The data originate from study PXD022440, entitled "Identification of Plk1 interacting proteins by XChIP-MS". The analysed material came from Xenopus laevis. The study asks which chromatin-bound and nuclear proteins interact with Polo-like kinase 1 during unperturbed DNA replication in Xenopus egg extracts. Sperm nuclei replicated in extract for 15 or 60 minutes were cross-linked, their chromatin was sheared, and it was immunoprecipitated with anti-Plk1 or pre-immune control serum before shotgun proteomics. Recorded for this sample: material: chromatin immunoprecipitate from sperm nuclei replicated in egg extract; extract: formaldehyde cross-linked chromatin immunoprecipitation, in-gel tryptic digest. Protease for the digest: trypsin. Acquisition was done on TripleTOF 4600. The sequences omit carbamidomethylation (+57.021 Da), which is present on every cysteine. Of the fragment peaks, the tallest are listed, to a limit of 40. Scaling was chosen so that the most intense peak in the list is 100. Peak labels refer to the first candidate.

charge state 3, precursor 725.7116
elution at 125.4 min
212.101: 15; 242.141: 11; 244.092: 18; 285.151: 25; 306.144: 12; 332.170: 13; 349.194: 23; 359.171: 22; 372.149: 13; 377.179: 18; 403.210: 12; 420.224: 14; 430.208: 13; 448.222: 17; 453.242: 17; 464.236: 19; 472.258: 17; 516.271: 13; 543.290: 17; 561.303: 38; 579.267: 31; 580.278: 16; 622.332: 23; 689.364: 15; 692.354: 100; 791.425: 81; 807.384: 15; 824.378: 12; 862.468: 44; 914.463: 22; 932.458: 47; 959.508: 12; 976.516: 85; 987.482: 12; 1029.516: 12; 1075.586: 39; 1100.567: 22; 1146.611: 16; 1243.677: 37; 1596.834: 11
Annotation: 464.236 [y4]; 579.267 [y5 +D]; 692.354 [y6 +I]; 791.425 [y7 +V]; 862.468 [y8 +A]; 976.516 [y9 +N]; 1075.586 [y10 +V]; 1146.611 [y11 +A]; 1243.677 [y12 +P]; 622.332 [y12++]; 377.179 [b4]; 448.222 [b5 +A]; 561.303 [b6 +L]; 689.364 [b7 +Q]; 932.458 [b9 +DQ]; 1029.516 [b10 +P]; 1100.567 [b11 +A]; 1596.834 [b16]; 212.101 [b3-H2O]; 359.171 [b4-H2O]; 430.208 [b5-H2O]; 543.290 [b6-H2O]
Best match: ASAFALQDQPAVNAVIDDTTK, probability 99%
Mods: none
Molecular formula: C94H151N25O34
Calculated mass: 2174.0855 Da
Precursor error: +12.6 ppm
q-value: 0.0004
Neutral mass: 2174.113 Da
Order not fixed by the main ion series: A1-F4, D8-Q9, D18-K21